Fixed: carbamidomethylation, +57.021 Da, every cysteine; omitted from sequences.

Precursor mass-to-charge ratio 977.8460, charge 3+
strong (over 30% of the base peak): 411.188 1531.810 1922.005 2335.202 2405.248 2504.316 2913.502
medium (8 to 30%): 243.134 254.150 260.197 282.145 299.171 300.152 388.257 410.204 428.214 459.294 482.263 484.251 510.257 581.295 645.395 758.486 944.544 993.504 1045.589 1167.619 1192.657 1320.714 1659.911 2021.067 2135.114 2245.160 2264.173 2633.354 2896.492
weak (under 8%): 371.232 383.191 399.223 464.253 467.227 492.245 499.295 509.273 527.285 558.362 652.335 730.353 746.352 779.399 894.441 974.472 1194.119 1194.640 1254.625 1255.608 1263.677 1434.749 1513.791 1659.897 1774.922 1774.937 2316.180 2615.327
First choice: QGLEVAAQNVFDKPNGAFTGEISVAQLK [confident]
Mods: none | Formula: C130H207N35O42 | Error: +0.8 ppm | Share of listed intensity explained: 77% | Bond coverage: 21 of 27 | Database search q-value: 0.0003 | Taxon: Verticillium dahliae | Order not shown by the fragments: Q1-L3, A7-Q8, G16-A17, G20-E21, L27-K28
What each peak is:
ion	m/z
internal-LE	243.134
y2	260.197
b3-NH3	282.145
b3	299.171
y3-NH3	371.232
y3	388.257
internal-GLEV	399.223
b4-H2O	410.204
b4-NH3	411.188
b4	428.214
y4	459.294
b5-H2O	509.273
b5-NH3	510.257
b5	527.285
y5	558.362
b6-NH3	581.295
y6	645.395
b7-NH3	652.335
y7	758.486
b8-H2O	779.399
b9-NH3	894.441
y9	944.544
b10-NH3	993.504
y10	1045.589
y22 2+	1167.619
y11	1192.657
y23-H2O 2+	1194.119
b12-H2O	1254.625
b12-NH3	1255.608
y13	1320.714
y14	1434.749
y15-H2O	1513.791
y15	1531.810
y16	1659.911
y17	1774.937
y18	1922.005
y19	2021.067
y20	2135.114
y21-H2O	2245.160
y22-H2O	2316.180
y23	2405.248
y24	2504.316
y25-H2O	2615.327
y25	2633.354

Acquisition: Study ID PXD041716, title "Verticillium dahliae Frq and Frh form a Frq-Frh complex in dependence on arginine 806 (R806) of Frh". Sample origin: Verticillium dahliae JR2. Cleaved with trypsin. Run on Q Exactive HF. The software merged each recognised isotope cluster into one peak at charge 1.